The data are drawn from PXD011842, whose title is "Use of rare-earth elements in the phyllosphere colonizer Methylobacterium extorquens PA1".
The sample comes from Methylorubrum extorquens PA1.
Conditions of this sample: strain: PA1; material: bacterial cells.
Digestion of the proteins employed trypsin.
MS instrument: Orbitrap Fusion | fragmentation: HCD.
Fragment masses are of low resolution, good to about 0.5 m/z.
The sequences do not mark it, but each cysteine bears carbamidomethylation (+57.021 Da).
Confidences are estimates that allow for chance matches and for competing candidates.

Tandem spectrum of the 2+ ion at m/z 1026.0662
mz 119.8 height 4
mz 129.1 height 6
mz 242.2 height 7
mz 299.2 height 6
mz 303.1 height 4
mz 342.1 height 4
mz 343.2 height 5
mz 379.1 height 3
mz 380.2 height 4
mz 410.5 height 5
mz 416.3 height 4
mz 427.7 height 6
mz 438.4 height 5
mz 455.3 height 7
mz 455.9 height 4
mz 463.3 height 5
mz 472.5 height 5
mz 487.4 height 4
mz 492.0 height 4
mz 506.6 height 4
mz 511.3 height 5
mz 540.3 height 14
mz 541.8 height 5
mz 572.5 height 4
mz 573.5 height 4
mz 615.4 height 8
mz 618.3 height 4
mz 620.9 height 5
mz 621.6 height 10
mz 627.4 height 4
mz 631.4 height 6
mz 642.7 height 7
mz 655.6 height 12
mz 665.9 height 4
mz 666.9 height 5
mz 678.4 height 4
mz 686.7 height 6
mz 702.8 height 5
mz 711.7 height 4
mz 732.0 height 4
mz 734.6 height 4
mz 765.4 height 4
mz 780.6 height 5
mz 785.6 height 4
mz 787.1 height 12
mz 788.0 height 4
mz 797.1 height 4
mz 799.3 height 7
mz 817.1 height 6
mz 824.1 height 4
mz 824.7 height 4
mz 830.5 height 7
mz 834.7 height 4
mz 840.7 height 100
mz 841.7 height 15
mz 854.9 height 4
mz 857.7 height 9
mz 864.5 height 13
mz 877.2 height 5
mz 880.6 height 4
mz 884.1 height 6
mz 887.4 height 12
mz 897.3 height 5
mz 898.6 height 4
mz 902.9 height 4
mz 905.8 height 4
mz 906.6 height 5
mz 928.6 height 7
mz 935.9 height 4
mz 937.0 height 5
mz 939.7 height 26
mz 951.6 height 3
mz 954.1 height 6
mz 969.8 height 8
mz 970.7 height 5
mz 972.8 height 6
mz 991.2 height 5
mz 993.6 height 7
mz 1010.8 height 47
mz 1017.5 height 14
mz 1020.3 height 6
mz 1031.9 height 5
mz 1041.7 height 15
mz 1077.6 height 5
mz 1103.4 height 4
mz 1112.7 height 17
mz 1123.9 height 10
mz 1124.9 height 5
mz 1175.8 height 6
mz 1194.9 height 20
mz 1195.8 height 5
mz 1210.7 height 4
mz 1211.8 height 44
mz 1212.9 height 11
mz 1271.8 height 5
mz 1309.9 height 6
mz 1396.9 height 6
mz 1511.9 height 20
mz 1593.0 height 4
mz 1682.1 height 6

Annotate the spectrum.
410.5 (b_4-NH3), 416.3 (y_3), 487.4 (y_4), 540.3 (b_5), 615.4 (y_5), 655.6 (b_6 or y_12++), 840.7 (y_7), 841.7 (y_7 isotope), 857.7 (b_8), 928.6 (b_9), 939.7 (y_8), 969.8 (y_18++), 993.6 (y_9-NH3), 1010.8 (y_9), 1017.5 (precursor-H2O++), 1041.7 (b_10), 1112.7 (b_11), 1123.9 (y_10), 1124.9 (y_10 isotope), 1194.9 (y_11), 1195.8 (y_11 isotope), 1211.8 (b_12), 1212.9 (b_12 isotope), 1309.9 (y_12), 1396.9 (y_13), 1511.9 (y_14), 1682.1 (y_16)

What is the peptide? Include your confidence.
* IKQGIDSDAIAVPQQAIQR, probability 99%

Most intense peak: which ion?
You are looking at y_7 at m/z 840.7, which corresponds to the last 7 residues (PQQAIQR), charge 1+.